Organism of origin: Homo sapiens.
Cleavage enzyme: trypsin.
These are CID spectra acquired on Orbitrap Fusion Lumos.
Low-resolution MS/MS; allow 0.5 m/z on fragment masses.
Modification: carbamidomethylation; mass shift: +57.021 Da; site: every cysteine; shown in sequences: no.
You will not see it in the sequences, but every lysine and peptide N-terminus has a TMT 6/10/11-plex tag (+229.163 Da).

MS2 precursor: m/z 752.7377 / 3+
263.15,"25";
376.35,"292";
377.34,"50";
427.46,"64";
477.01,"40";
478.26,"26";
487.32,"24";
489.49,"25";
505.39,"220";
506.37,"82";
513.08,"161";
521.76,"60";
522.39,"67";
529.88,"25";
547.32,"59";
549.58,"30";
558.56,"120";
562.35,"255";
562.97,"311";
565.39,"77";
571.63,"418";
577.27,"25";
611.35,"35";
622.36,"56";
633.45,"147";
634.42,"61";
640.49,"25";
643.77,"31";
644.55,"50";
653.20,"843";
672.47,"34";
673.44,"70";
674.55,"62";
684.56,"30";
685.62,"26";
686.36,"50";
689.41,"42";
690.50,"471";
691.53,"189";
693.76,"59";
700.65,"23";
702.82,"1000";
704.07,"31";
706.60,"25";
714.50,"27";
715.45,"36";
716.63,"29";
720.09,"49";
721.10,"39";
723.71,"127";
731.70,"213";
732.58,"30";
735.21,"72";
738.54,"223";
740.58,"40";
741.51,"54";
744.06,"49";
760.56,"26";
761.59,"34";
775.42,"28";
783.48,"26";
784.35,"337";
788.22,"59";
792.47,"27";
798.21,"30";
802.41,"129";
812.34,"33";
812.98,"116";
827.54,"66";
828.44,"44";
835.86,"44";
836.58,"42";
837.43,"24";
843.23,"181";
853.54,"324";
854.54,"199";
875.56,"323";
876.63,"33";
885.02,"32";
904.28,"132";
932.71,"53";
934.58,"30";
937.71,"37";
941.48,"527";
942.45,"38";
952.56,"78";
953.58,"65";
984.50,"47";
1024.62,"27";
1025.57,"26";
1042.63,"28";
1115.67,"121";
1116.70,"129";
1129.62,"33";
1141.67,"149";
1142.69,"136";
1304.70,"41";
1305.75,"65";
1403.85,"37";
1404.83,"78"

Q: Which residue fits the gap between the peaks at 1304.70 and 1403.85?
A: The gap comes to 99.15. The residue that fits is valine (V), residue mass 99.07.

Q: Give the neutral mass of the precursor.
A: With 1.00728 as the proton mass, (m/z − 1.00728) × 3 = 2255.191 Da.

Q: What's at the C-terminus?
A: It is lysine (K).

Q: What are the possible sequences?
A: SYYAINTVYVYGQEK [firm]

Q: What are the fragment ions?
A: 376.35 (y1) | 377.34 (y1+i) | 487.32 (y2-H2O) | 505.39 (y2) | 506.37 (y2+i) | 513.08 (b7-H2O(2+)) | 558.56 (y7(2+)) | 562.35 (b8-H2O(2+)) | 571.63 (b8(2+)) | 633.45 (y3) | 634.42 (y3+i) | 653.20 (b9(2+)) | 672.47 (y4-H2O) | 673.44 (y4-NH3) | 690.50 (y4) | 691.53 (y4+i) | 702.82 (b10(2+)) | 714.50 (b4) | 715.45 (y10(2+)) | 784.35 (b11(2+)) | 827.54 (b5) | 828.44 (b5+i) | 853.54 (y5) | 854.54 (y5+i) | 934.58 (y6-H2O) | 952.56 (y6) | 1024.62 (b7-H2O) | 1042.63 (b7) | 1115.67 (y7) | 1141.67 (b8) | 1142.69 (b8+i) | 1304.70 (b9) | 1403.85 (b10)

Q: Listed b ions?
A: b4, b5, b7, b8, b9, b10 and b11.

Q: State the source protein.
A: Mitochondrial Rho GTPase 1 (RHOT1, Q8IXI2), residues 455 to 469.

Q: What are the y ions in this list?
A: y1, y2, y3, y4, y5, y6, y7 and y10.

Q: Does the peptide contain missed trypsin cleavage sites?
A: There are none.